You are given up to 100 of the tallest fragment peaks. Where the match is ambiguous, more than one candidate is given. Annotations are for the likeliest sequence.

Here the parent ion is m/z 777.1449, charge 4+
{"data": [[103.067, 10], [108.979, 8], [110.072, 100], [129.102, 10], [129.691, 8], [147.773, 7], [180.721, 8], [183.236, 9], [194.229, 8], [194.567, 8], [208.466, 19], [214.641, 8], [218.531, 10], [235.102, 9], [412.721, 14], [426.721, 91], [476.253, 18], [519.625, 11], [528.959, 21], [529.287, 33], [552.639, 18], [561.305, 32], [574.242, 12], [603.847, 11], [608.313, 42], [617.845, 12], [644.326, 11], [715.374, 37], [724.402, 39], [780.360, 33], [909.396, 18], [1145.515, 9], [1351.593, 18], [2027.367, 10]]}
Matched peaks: 608.313 (y(5)), 780.360 (y(7) +GD), 909.396 (y(8) +E), 1351.593 (y(12)), 644.326 (b(6)), 715.374 (b(7) +A), 426.721 (b(8)^2 +H), 476.253 (b(9)^2 +V), 561.305 (b(11)^2 +LG), 617.845 (b(12)^2 +L), 724.402 (b(14)^2 +VN), 528.959 (b(15)^3 +H), 552.639 (b(16)^3 +A), 110.072 (H immonium)
Call: RLSGTEAHVLGLVNHAVAQNEEGDAAYQR
ID confidence: 0.90
Mods: none
Intensity explained: 69%
Bond coverage: 13 of 28
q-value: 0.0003
Measured neutral mass: 3104.550 Da
Order not fixed by the main ion series: R1-E6, L10-G11, V13-N14, A18-E21, G23-D24, A25-R29

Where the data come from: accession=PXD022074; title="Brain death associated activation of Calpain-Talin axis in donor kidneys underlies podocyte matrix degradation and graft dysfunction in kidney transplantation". The sample material stems from Homo sapiens. Conditions of this sample: run type: fraction series; material: kidney cortex biopsy, pooled; fraction: gel slice 18. Protein digestion was performed with trypsin. Recorded on Q Exactive HF.